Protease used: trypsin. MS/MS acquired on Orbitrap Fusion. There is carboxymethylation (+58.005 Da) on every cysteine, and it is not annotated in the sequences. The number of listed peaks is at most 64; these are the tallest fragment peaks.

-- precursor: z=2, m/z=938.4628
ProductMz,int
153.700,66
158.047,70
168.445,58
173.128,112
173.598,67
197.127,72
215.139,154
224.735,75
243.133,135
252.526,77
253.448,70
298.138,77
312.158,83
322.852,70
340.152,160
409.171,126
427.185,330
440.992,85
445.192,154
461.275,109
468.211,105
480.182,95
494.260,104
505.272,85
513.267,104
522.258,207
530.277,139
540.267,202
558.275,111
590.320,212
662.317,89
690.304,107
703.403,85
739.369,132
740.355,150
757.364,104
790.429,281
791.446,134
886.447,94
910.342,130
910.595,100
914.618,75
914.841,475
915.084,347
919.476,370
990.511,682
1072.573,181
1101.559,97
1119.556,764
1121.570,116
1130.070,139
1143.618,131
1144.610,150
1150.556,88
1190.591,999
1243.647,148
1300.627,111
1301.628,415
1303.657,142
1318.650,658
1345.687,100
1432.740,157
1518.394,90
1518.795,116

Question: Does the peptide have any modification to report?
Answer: Modifications to report: none.

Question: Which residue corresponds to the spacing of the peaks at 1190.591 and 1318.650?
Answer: Here the gap is 128.059, a match for glutamine (Q) with its residue mass of 128.059.

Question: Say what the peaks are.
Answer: 215.139 (a2), 243.133 (b2), 340.152 (b3-H2O), 427.185 (b4-H2O), 445.192 (b4), 461.275 (y4), 540.267 (b5-H2O), 558.275 (b5), 590.320 (y5), 703.403 (y6), 739.369 (b7-H2O), 740.355 (b7-NH3), 757.364 (b7), 790.429 (y7), 919.476 (y8), 990.511 (y9), 1101.559 (y10-H2O), 1119.556 (y10), 1190.591 (y11), 1300.627 (y12-H2O), 1301.628 (y12-NH3), 1318.650 (y12)

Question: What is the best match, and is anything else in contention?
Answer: ELDSLQAEAESLENTVK
Confidence in the match: firm

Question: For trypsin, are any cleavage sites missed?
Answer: None were missed.

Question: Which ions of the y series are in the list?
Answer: y4, y5, y6, y7, y8, y9, y10, y11 and y12.

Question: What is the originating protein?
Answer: Laminin subunit beta-1 (A0A8D1QYF3), residues 1378 to 1394; number of other genes with the same peptide: 38.